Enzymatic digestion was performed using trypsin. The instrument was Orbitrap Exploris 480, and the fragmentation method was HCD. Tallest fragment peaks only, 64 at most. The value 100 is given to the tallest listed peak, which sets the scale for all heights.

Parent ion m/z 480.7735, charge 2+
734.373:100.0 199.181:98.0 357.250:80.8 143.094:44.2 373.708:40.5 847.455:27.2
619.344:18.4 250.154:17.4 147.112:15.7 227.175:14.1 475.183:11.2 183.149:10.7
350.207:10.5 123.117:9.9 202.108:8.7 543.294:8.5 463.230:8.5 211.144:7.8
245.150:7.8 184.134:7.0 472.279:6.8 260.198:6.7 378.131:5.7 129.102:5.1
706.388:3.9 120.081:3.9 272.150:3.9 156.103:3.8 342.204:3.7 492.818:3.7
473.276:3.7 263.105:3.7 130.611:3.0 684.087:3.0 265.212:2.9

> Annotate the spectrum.
mz,ion
147.11,y1
260.20,y2
357.25,y3
472.28,y4
619.34,y5
734.37,y6
847.46,y7
227.18,b2
342.20,b3
129.10,y1-H2O
199.18,a2
183.15,int(PL-CO)
211.14,int(PL)
263.11,int(DF)
378.13,int(DFD)
475.18,int(DFDP)
120.08,Imm-F

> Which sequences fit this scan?
LIDFDPLK
Assignment confidence: firm

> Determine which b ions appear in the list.
b2 and b3.